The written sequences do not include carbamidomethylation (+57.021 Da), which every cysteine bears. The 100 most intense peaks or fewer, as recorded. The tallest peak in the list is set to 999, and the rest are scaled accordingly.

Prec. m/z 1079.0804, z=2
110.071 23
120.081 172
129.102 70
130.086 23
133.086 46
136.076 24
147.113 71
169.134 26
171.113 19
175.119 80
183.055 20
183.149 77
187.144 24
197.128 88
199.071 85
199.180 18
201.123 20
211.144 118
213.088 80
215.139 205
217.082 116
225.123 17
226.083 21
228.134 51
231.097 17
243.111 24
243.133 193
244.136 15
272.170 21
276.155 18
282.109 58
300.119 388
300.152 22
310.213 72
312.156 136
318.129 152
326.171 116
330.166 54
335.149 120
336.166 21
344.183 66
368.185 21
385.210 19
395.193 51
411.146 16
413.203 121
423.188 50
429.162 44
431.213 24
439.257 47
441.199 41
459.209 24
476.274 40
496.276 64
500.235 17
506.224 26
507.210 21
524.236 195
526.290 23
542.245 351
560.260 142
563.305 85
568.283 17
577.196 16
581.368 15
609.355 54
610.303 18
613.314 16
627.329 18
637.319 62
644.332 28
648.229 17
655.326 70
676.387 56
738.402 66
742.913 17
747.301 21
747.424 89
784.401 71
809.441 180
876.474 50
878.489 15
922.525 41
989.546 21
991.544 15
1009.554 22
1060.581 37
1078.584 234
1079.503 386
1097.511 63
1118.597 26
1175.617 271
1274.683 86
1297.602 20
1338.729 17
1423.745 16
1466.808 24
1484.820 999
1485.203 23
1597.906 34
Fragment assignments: 147.11 y1, 276.16 y2, 476.27 y4, 563.31 y5, 676.39 y6, 747.42 y7, 876.47 y8, 989.55 y9, 1118.60 y10, 1175.62 y11, 1274.68 y12, 1484.82 y14, 742.91 y14^2, 1597.91 y15, 243.13 b2, 330.17 b3, 459.21 b4, 560.26 b5, 129.10 y1-H2O, 130.09 y1-NH3, 1466.81 y14-H2O, 225.12 b2-H2O, 312.16 b3-H2O, 441.20 b4-H2O, 542.25 b5-H2O, 655.33 b6-H2O, 215.14 a2, 431.21 a4, 183.15 int(IP-CO), 199.07 int(SE-H2O), 201.12 int(IS), 211.14 int(IP), 213.09 int(ET-H2O), 217.08 int(SE), 231.10 int(ET), 300.12 int(SET-H2O), 310.21 int(PLV), 318.13 int(SET), 326.17 int(ETI-H2O), 344.18 int(ETI), 496.28 int(PLVGE), 244.14 b2 13C
Sequence: EISETIPLVGELEALSSLEK
Match probability: 99%
Runners-up: n/a
Explained intensity: 60%
Bonds covered: 16 of 19
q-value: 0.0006
Protein's organism: Spodoptera frugiperda
Measured neutral mass: 2156.146 Da
Order not fixed by the main ion series: E1-I2, P7-L8, S17-L18

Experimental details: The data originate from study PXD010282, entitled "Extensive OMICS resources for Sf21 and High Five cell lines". Organisms in this study: Spodoptera frugiperda and Trichoplusia ni. Recorded for this sample: strain: Sf21; material: cells; extract: tryptic peptides, high pH reversed-phase prefractionated; method: MaxQuant Andromeda peak list, HCD FTMS. For digestion, trypsin was used. Fragment peaks have been charge-reduced to 1+ wherever their charge could be determined.